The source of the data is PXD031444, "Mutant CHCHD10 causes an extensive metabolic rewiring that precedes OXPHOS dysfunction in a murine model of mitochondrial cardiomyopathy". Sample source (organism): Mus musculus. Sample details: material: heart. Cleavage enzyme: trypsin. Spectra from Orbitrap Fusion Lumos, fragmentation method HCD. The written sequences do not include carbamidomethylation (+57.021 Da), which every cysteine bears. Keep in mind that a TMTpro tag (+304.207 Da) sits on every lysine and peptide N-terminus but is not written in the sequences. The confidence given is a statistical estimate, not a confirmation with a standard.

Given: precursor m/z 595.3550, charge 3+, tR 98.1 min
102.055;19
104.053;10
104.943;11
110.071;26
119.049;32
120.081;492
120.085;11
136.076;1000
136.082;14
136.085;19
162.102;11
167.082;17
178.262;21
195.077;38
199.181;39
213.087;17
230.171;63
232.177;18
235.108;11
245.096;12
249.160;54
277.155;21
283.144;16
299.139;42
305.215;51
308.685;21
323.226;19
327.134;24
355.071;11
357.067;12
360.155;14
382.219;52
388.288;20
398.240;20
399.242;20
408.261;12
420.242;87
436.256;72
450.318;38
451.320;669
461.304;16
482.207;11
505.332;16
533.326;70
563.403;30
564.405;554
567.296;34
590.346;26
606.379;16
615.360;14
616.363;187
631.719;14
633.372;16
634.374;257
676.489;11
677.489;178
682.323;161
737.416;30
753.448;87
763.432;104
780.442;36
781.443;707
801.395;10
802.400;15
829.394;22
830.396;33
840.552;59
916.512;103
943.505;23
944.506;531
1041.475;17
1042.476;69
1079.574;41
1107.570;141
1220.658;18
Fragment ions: 451.320 [y1], 564.405 [y2], 677.489 [y3], 840.552 [y4], 420.242 [b1], 533.326 [b2], 634.374 [b3], 781.443 [b4], 944.506 [b5], 1107.570 [b6], 1220.658 [b7], 616.363 [b3-H2O], 763.432 [b4-H2O], 505.332 [a2], 606.379 [a3], 753.448 [a4], 916.512 [a5], 1079.574 [a6], 249.160 [int(YL-CO)], 277.155 [int(YL)], 299.139 [int(YY-CO)], 327.134 [int(YY)], 120.081 [immonium F], 136.076 [immonium Y], 305.215 [cleaved tag]
Top candidate: DLTFYYLIK (99%)
Mods: only the fixed ones
Calculated mass: 1783.0417 Da
Mass error: +0.8 ppm
Intensity explained: 81%
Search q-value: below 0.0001
Protein's organism: Mus musculus